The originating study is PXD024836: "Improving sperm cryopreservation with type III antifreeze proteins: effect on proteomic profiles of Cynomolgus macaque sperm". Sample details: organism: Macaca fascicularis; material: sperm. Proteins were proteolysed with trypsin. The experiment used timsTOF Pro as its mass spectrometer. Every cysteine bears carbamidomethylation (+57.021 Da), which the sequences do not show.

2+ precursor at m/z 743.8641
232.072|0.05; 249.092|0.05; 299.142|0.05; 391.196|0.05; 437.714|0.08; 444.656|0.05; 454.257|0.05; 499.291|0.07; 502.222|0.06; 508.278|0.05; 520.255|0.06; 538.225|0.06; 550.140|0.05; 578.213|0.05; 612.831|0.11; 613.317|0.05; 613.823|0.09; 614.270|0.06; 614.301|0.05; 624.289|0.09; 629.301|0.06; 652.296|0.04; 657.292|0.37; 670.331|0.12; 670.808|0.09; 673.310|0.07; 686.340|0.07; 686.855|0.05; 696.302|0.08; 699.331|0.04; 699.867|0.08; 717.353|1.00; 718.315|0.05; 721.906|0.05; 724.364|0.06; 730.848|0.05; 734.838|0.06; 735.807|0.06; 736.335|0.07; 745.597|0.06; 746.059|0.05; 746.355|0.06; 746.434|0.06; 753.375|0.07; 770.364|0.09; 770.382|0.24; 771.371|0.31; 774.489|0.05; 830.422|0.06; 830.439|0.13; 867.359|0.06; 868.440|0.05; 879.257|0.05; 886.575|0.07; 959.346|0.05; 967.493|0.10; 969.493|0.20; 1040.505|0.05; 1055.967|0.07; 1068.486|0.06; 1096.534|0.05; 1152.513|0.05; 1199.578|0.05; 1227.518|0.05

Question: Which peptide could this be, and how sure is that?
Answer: FDKEHIPEACLK - 0.99

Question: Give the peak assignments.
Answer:
717.353: y6
830.439: y7 +I
967.493: y8 +H
1096.534: y9 +E
670.331: y11++ +DK
391.196: b3 +FDK
657.292: b5 +EH
770.382: b6 +I
614.270: b10++
670.808: b11++ +L
502.222: b4-H2O
629.301: a5
232.072: int. AC

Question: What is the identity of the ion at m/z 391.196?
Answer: m/z 391.196 = b3; the first 3 residues (FDK), charge 1+.

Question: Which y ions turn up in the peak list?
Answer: y6, y7, y8, y9 and y11.